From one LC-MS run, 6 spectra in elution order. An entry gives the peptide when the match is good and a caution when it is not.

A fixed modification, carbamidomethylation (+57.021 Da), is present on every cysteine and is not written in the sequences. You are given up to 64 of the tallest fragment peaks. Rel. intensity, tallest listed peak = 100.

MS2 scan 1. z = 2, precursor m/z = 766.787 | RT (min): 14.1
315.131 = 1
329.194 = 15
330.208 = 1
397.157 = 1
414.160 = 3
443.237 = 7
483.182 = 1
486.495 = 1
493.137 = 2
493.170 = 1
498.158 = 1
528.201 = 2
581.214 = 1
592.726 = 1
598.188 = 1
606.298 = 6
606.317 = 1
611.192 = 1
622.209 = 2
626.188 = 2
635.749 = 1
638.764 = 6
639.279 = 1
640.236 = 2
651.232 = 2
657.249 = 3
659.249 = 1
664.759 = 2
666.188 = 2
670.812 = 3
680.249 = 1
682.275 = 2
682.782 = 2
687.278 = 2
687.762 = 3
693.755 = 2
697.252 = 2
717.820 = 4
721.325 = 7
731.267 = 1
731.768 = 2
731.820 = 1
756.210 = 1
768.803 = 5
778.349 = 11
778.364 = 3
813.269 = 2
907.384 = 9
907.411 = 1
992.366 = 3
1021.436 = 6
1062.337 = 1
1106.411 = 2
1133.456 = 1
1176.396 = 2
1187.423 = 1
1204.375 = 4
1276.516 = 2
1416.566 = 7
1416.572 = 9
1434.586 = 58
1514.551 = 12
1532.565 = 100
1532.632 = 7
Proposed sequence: ASGS(ph)ENEGDYNPGR (0.98)
Backbone bonds with an ion: 10 of 13; Source protein: DNA topoisomerase 2-beta (TOP2B, Q02880)
Ions assigned:
p: 1532.57
y3: 329.19
y7: 778.35
y8: 907.38
y6: 721.33
y4: 443.24
y9: 1021.44
y5: 606.30
y12-98^2: 638.76
b11: 1204.38
b5-98: 414.16
b7-98: 657.25
y12^2: 687.76
b10-98: 992.37
y13-98^2 M+1: 682.78
y12-98: 1276.52
b6-98: 528.20
b11-98: 1106.41
y13-98^2: 682.28
y13^2 M+1: 731.77
b6: 626.19
y13^2: 731.27
y11^2: 659.25
y10-17: 1133.46
a6: 598.19

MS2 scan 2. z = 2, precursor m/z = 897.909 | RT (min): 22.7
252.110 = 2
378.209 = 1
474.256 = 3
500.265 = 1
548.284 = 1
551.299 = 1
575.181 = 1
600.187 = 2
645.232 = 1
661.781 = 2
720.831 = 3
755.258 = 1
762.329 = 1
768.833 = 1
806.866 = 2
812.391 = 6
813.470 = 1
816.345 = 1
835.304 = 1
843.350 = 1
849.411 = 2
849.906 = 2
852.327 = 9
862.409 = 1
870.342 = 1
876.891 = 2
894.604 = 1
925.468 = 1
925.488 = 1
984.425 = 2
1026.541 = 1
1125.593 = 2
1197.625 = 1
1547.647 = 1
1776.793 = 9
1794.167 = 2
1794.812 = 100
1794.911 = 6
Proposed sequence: DEDFYSILSLNS(ph)RR (0.30); alternatively DEDFYSILS(ph)LNSRR (0.30)
The site of the modification is ambiguous.
Ions assigned (best match):
p: 1794.81
b7-18: 852.33
y6: 812.39
y9: 1125.59
b7: 870.34
y7: 925.47

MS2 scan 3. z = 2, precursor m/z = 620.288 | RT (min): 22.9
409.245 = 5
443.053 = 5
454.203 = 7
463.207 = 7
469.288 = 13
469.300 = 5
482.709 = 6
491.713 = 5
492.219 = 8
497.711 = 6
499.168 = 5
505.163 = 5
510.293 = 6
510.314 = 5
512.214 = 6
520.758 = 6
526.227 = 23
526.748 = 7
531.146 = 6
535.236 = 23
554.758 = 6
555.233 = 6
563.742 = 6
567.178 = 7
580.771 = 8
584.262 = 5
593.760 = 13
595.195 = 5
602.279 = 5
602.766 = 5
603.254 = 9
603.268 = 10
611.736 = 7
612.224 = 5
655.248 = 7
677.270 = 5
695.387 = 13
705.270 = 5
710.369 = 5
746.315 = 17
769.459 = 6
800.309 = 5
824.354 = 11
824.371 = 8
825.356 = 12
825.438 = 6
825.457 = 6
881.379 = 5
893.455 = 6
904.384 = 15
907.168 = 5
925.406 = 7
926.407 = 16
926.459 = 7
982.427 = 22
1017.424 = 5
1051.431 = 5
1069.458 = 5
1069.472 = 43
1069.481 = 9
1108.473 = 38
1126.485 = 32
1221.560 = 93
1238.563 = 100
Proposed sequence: LGSGTY(ph)ATVYK (0.98)
Backbone bonds with an ion: 7 of 10; Source protein: Serine/threonine-protein kinase ULK3 (ULK3, Q6PHR2)
Ions assigned:
y10-18: 1108.47
y10: 1126.49
y9^2: 535.24
y9-18^2: 526.23
y8: 982.43
y6: 824.35
y7: 925.41
y7-18^2: 454.20
y7^2: 463.21
y10-17^2: 555.23
y8-18^2: 482.71
y10^2: 563.74
y4: 510.29
y8^2: 491.71
y3: 409.25
y9: 1069.46

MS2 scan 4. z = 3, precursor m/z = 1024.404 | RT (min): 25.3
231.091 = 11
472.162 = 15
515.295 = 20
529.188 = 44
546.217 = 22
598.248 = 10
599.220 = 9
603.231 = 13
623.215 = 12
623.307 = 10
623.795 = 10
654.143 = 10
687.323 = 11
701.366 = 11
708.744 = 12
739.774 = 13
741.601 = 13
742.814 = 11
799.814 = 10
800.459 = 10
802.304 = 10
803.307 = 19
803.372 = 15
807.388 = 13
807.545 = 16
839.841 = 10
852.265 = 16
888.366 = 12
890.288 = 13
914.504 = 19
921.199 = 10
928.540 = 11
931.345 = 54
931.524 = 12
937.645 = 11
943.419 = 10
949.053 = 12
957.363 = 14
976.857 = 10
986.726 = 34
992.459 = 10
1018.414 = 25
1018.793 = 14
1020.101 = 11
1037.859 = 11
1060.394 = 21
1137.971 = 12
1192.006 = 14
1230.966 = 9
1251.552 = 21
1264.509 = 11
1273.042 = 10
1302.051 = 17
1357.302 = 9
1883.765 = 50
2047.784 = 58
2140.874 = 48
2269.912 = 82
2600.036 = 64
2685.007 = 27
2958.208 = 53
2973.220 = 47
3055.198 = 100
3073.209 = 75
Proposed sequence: (ac)-ADDQGCIEEQGVEDSANEDS(ph)VDAKPDR (0.65); alternatively (ac)-ADDQGCIEEQGVEDS(ph)ANEDSVDAKPDR (0.25)
The site of the modification is ambiguous.
Source protein: Caspase-7 (CASP7, P55210)
Ions assigned (best match):
y20: 2269.91
y23: 2600.04
b8: 931.35
y26: 2958.21
y17: 1883.77
y19: 2140.87
b5: 529.19
y26^3: 986.73
b24: 2685.01
p-18^3: 1018.41
b9: 1060.39
y23-98^2: 1251.55
y4: 515.30
b4: 472.16
y21^2: 1192.01
y6: 701.37
b7: 802.30
y14^2: 799.81

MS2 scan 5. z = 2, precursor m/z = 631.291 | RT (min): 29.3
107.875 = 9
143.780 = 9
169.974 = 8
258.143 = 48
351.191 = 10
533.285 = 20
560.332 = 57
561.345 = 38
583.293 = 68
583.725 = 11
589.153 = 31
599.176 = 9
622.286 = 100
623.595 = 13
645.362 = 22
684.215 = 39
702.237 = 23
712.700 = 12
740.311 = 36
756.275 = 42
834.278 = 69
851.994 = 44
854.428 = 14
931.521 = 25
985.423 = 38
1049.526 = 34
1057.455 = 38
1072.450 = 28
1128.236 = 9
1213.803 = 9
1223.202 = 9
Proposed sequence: SY(ph)EELVLSNK (0.75); alternatively S(ph)YEELVLSNK (0.15)
The site of the modification is ambiguous.
Source protein: Bromodomain and WD repeat-containing protein 1 (BRWD1, Q9NSI6)
Ions assigned (best match):
p-18^2: 622.29
y5: 560.33
b5-18: 684.22
b4: 589.15
y8: 931.52
b5: 702.24

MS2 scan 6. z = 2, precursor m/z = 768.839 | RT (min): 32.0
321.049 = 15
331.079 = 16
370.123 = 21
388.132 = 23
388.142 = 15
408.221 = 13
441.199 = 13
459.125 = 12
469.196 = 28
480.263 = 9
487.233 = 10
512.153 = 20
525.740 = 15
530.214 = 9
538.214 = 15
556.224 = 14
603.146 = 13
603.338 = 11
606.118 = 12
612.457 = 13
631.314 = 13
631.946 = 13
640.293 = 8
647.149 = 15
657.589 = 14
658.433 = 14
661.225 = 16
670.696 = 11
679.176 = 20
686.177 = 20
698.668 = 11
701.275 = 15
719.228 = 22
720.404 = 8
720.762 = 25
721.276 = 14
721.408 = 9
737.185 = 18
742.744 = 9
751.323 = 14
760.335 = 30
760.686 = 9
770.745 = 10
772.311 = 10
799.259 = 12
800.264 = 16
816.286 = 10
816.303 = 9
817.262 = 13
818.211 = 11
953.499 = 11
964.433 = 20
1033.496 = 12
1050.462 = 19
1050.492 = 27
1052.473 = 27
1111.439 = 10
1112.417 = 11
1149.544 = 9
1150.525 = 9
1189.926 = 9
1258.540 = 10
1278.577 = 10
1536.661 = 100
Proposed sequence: EEEVSY(ph)QLAFNK (0.90)
Backbone bonds with an ion: 5 of 11; Source protein: Exocyst complex component 1 (EXOC1, Q9NV70)
Ions assigned:
p: 1536.66
p-17^2: 760.34
b4-18: 469.20
b3: 388.13
b3-18: 370.12
y8: 1050.46
y8^2: 525.74
b5-18: 556.22
y3: 408.22
b6: 817.26
int. SY(ph)Q: 459.13
b6-18: 799.26
b9-17: 1112.42
b9-18: 1111.44
y10: 1278.58
y9: 1149.54
y6: 720.40

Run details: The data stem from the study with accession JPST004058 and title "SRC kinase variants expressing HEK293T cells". Organism(s): Homo sapiens. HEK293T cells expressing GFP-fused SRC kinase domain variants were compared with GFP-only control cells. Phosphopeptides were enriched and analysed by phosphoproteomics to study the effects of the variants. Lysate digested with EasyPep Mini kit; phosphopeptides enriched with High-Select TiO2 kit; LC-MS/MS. The sample: strain: HEK293T; material: cell lysate; extract: TiO2 phosphopeptide enrichment. Protease: trypsin.